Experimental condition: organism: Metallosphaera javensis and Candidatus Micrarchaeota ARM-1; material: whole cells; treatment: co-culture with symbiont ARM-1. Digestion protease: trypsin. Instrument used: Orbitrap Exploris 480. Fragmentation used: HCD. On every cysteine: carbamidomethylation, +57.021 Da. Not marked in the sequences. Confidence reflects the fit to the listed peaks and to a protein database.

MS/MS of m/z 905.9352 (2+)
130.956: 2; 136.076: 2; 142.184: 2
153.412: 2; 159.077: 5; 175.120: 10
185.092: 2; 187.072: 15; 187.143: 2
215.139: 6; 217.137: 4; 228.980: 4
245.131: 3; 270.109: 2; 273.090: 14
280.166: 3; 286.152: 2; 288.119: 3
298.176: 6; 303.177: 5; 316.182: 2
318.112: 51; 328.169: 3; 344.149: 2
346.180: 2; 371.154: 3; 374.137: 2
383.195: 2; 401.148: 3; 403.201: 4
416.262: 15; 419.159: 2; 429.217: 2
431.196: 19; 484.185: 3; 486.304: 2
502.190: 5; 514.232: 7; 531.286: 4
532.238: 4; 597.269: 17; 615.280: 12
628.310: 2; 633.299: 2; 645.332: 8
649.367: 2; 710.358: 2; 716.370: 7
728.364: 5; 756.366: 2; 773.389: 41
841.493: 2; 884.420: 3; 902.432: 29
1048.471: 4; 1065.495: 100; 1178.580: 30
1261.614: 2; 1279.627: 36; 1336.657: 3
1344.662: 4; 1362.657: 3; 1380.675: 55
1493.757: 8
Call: DAMITTIYEGANDIQR
Certainty: 0.99
Formula: C76H123N21O28S | Monoisotopic mass: 1809.8567 Da | Mass error: -0.5 ppm | Intensity explained: 84% | Order not fixed by the main ion series: D1-A2
Interpreted peaks:
175.120 y1
303.177 y2
416.262 y3
531.286 y4
645.332 y5
716.370 y6
773.389 y7
902.432 y8
1065.495 y9
1178.580 y10
1279.627 y11
1380.675 y12
1493.757 y13
187.072 b2
318.112 b3
431.196 b4
532.238 b5
286.152 y2-NH3
628.310 y5-NH3
756.366 y7-NH3
884.420 y8-H2O
1048.471 y9-NH3
1261.614 y11-H2O
1362.657 y12-H2O
514.232 b5-H2O
615.280 b6-H2O
728.364 b7-H2O
159.077 a2
403.201 a4
187.143 int IT-CO
215.139 int IT
217.137 int MI-CO
245.131 int MI
328.169 int MIT-H2O
346.180 int MIT
136.076 Y immonium